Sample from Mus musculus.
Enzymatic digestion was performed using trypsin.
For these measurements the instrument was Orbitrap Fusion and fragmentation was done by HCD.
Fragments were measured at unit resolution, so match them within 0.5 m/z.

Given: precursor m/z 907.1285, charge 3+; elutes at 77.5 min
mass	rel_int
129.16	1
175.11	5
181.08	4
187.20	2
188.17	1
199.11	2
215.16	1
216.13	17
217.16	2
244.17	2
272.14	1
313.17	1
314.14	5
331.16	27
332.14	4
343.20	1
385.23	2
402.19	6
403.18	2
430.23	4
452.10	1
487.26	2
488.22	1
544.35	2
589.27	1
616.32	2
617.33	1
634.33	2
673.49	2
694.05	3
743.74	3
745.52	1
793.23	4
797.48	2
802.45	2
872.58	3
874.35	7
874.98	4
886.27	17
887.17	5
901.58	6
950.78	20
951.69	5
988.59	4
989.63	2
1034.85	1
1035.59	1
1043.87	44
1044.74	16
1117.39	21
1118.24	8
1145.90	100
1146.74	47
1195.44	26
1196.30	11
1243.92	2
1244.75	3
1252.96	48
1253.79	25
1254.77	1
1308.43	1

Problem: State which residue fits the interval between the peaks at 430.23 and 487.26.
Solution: The gap amounts to 57.03; the matching residue is glycine (G) at residue mass 57.02.

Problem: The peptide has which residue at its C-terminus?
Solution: Arginine (R).

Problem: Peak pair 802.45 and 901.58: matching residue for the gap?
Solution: Subtraction gives 99.13, which matches the residue mass of valine (V) (99.07).

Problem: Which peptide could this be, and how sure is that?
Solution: SQDVGFWEGEVVRELSVEEQIKR
Estimated confidence: near certain

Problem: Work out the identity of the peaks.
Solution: 175.11 (y1), 199.11 (b2-NH3), 216.13 (b2), 314.14 (b3-NH3), 331.16 (b3), 430.23 (b4), 487.26 (b5), 634.33 (b6), 694.05 (y11++), 743.74 (y12++), 793.23 (y13++), 802.45 (y6), 886.27 (y15++), 901.58 (y7), 950.78 (y16++ or b17-H2O++), 988.59 (y8), 989.63 (y8 isotope), 1043.87 (y17++), 1117.39 (y18++ or b10-H2O), 1145.90 (y19++), 1195.44 (y20++), 1252.96 (y21++)

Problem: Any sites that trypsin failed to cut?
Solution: 2 (after R13 and K22).

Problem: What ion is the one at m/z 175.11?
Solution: m/z 175.11, ion y1, the last residue (R), charge 1+.